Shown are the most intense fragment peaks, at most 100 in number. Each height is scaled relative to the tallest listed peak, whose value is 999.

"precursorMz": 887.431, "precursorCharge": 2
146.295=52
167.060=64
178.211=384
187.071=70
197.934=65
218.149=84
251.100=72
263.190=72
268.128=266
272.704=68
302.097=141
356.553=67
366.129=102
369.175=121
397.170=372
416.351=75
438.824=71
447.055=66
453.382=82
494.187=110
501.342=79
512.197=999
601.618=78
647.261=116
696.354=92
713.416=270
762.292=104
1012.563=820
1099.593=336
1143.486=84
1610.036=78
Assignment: IN[-17.0265]GEDYSPTTPDALVAK, favoured, 70%
Labelled peaks: 187.071 -> GE internal, 218.149 -> y2, 251.100 -> b3-NH3, 268.128 -> b3, 302.097 -> GED internal, 366.129 -> DYS internal, 369.175 -> a4, 397.170 -> b4, 494.187 -> b5-H2O, 501.342 -> y5, 512.197 -> b5, 713.416 -> y7, 762.292 -> b7, 1012.563 -> y10, 1099.593 -> y11

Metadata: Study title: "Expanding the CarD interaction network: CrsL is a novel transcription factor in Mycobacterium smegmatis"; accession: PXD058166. Source organism: Mycolicibacterium smegmatis. Recorded for this sample: material: cells; genotype: ApeB-FLAG; treatment: anhydrotetracycline induction; dose: 10 ng/mL anhydrotetracycline; time: stationary phase (24 h); medium: Middlebrook 7H9 with 0.2% glycerol and 0.05% Tween 80; extract: anti-FLAG immunoprecipitation eluate. Proteins were digested with trypsin. For these measurements the instrument was Orbitrap Fusion Lumos and fragmentation was done by HCD.